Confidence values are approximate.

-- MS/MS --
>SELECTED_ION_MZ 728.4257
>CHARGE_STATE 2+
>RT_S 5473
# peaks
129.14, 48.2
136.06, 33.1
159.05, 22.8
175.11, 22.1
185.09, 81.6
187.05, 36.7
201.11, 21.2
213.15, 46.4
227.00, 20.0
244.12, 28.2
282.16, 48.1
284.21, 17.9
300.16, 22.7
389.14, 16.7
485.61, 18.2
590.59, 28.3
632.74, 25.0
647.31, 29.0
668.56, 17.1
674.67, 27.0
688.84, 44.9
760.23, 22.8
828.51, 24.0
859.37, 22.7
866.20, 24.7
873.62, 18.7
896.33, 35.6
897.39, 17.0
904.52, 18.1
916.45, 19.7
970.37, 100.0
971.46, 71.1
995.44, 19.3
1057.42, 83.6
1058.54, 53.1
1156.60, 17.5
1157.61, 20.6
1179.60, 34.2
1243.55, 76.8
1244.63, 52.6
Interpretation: VLSVSPLLEETLR (very strong, 99%)
Formula: C65H114N16O21 | Share of listed intensity explained: 55% | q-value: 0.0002 | Precursor neutral mass: 1454.837 Da | Order not fixed by the main ion series: V1-L2, P6-L7, T11-L12
What each peak is: 175.11 (y1); 185.09 (a2); 213.15 (b2); 282.16 (b3-H2O); 300.16 (b3); 389.14 (y3); 485.61 (y8²⁺); 647.31 (y5); 760.23 (y6); 970.37 (y8); 971.46 (y8 13C); 1057.42 (y9); 1058.54 (y9 13C); 1156.60 (y10); 1243.55 (y11); 1244.63 (y11 13C)

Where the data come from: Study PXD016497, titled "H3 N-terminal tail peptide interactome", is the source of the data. The specimen is from Xenopus laevis. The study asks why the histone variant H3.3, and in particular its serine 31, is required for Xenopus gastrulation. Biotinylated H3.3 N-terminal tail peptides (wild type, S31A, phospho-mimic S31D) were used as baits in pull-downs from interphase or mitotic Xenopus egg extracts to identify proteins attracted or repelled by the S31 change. Streptavidin beads carrying biotinylated H3.3 tail peptides incubated with interphase or mitotic egg extracts, washed, on-bead trypsin/LysC digestion, C18 StageTip desalting; RSLCnano nanoLC coupled to an Orbitrap Fusion Tribrid; Sequest HF search (Proteome Discoverer). Experimental condition: material: egg extract; extract: biotinylated H3.3 N-terminal tail peptide pull-down, streptavidin beads. enzyme=trypsin. Precursors were fragmented using HCD. MS2 resolution: low (0.5 m/z tolerance).